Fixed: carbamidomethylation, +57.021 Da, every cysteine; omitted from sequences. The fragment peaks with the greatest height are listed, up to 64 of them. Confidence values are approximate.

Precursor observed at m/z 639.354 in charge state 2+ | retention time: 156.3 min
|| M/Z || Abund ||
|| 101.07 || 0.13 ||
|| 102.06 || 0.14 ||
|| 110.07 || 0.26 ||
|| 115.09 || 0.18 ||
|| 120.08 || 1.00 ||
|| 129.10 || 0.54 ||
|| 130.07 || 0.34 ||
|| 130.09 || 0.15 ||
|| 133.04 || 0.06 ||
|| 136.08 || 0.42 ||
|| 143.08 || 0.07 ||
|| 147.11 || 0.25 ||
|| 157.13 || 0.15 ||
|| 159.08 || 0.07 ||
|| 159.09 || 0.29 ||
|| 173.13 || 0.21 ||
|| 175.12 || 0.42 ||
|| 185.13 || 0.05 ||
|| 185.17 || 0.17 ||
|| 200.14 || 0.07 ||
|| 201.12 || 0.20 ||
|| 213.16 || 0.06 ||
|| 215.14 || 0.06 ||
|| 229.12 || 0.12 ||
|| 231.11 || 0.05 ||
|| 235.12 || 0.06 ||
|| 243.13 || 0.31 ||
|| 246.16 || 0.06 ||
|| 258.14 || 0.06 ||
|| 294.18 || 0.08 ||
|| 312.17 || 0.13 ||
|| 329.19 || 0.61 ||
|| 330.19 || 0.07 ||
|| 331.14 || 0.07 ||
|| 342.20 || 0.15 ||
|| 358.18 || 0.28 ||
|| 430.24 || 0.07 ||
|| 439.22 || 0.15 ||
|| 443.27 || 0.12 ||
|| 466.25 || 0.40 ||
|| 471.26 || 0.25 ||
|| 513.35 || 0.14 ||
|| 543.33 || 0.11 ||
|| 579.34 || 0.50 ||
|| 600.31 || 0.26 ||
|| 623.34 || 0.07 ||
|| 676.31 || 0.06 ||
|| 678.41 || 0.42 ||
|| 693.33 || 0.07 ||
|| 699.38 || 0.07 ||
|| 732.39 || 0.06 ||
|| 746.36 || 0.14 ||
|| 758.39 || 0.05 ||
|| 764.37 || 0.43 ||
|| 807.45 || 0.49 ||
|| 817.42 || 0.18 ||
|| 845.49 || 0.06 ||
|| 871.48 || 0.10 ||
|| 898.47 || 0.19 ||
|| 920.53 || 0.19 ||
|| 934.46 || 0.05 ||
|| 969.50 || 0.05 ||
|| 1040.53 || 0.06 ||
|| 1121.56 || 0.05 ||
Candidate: (pyro)-QFVLEVLHPGR - moderate, 75%; alternatively (pyro)-QFVLEVIHPGR - very weak, 20%
I/L variants: identical fragment masses.
Observed mass: 1276.693 Da
Annotation for the first candidate:
- 120.08: imm(F)
- 329.19: y3
- 579.34: y5
- 807.45: y7
- 678.41: y6
- 175.12: y1
- 466.25: y4
- 243.13: internal LE
- 358.18: b3
- 110.07: imm(H)
- 600.31: b5
- 471.26: b4
- 201.12: internal EV-CO
- 920.53: y8
- 185.17: internal VL-CO
- 342.20: internal VLE
- 102.06: imm(E)
- 312.17: y3-NH3
- 101.07: imm(Q)
- 443.27: a4
- 229.12: internal EV
- 330.19: a3
- 699.38: b6
- 215.14: internal LE-CO
- 213.16: internal VL
- 235.12: internal HP
- 231.11: a2
Further peaks fit a co-eluting peptide: QHLGEAGALAAGAFALYEK [z=3] - y1 147.11, y3 439.22, y5 623.34, b7 693.33, b8 764.37, y8 898.47

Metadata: Proteolysis: trypsin. Acquisition was done on Q Exactive.